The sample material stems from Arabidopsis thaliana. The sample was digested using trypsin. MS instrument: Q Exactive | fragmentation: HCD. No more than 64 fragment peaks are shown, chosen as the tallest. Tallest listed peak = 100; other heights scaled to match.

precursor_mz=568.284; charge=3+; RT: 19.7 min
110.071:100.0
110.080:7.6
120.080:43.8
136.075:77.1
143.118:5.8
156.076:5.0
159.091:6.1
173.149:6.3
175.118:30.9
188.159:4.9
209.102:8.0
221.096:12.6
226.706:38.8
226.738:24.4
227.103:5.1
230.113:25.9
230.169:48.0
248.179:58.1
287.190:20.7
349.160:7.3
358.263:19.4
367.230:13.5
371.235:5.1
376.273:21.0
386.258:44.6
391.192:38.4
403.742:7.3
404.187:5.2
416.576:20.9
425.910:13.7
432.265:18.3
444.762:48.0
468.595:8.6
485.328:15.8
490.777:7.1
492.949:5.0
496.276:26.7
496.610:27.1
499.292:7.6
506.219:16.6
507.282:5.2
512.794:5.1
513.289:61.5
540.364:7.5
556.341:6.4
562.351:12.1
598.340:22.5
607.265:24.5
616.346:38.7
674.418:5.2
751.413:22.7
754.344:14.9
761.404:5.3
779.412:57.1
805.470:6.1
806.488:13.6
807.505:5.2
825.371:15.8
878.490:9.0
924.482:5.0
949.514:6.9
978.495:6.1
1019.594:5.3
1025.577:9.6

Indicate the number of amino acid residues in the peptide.
Length: 13 residues.

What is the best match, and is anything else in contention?
1) [+229.1629]-TTPSYVAFTDSER (very strong)

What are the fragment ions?
175.118 → y1
391.192 → y3
506.219 → y4
607.265 → y5
825.371 → y7
432.265 → b2
616.346 → b4
779.412 → b5
949.514 → b7
404.187 → y7-H2O^2
598.340 → b4-H2O
761.404 → b5-H2O
751.413 → a5
120.080 → immonium F
136.075 → immonium Y
230.169 → whole tag